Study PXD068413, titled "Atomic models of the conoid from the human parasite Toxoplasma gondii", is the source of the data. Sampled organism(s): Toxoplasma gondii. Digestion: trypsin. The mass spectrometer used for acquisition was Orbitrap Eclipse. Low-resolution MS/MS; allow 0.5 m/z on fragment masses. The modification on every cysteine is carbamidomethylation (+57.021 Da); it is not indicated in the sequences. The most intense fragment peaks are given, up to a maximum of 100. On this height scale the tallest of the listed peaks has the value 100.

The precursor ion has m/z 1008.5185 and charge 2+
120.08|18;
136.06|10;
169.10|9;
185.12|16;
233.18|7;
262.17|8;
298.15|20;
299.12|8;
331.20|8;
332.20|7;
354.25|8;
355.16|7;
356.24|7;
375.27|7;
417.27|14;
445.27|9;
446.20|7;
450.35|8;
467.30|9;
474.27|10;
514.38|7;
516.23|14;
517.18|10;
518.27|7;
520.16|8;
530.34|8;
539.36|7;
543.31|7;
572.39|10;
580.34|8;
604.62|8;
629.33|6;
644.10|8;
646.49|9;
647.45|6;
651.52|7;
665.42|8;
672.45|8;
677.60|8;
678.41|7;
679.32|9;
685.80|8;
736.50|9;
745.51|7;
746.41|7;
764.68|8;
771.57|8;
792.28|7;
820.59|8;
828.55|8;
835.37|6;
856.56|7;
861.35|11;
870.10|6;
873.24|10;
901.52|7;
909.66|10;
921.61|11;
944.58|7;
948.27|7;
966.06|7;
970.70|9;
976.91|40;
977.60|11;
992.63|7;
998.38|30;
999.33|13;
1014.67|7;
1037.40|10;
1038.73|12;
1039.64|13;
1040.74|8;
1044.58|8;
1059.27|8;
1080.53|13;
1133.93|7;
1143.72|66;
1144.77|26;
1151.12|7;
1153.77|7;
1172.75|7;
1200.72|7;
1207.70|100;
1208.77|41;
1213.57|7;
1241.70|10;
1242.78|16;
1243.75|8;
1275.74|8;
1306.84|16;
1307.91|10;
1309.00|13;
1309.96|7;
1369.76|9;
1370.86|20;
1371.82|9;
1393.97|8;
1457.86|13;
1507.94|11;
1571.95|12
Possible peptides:
#1 LALFNSYPAGFVATM[Oxidation]ELR (near certain)
Calculated mass: 2015.0186 Da | Matched intensity: 32% | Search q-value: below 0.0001 | Species: Toxoplasma gondii | Neutral mass: 2015.022 Da
Ion assignments: {"120.08": "imm F", "136.06": "imm Y", "185.12": "b2", "298.15": "b3", "417.27": "y3", "445.27": "b4", "604.62": "y11(2+)", "629.33": "b6-NH3", "646.49": "b6", "665.42": "y5", "736.50": "y6", "835.37": "y7", "977.60": "b9", "1039.64": "y9", "1040.74": "y9 13C", "1153.77": "a11", "1207.70": "y11", "1208.77": "y11 13C", "1370.86": "y12", "1371.82": "y12 13C", "1457.86": "y13", "1571.95": "y14"}